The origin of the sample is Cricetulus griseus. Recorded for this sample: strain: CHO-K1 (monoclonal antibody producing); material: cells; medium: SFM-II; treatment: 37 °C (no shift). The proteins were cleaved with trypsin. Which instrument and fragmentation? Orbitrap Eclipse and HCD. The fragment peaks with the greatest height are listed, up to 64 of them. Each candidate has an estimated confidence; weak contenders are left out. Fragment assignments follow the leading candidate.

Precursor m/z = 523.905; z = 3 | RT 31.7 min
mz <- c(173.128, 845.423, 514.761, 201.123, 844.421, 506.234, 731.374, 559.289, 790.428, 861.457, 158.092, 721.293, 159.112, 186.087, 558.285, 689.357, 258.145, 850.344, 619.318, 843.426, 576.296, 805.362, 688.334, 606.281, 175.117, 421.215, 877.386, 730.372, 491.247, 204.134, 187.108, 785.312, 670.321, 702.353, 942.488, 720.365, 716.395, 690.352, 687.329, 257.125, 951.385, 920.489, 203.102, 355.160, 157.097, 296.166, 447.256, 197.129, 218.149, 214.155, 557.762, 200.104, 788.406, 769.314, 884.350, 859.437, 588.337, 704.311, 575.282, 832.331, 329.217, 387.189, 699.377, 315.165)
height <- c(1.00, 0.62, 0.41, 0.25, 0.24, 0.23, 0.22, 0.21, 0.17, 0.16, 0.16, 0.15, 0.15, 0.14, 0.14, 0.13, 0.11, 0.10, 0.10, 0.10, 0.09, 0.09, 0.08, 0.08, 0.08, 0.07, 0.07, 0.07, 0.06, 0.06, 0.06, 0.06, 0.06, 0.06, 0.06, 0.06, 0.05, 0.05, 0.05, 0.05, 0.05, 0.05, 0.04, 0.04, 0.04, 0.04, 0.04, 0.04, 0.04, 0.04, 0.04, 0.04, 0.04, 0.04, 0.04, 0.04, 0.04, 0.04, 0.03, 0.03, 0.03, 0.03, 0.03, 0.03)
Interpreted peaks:
y4 491.25
y5 606.28
y6 721.29
y7 850.34
y8 951.39
b4 506.23
b5 619.32
b6 720.37
y2-H2O 258.15
y3-NH3 387.19
y7-H2O 832.33
b6-H2O 702.35
Sequences that fit:
  GRYEITEDDSQEK [99%]
Modifications: none
Formula: C64H100N18O28
Calculated monoisotopic mass: 1568.6954 Da
Matched intensity: 15%
Cleavages seen: 6 of 12
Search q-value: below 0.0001
Observed mass: 1568.693 Da
Order not fixed by the main ion series: G1-E4, S10-K13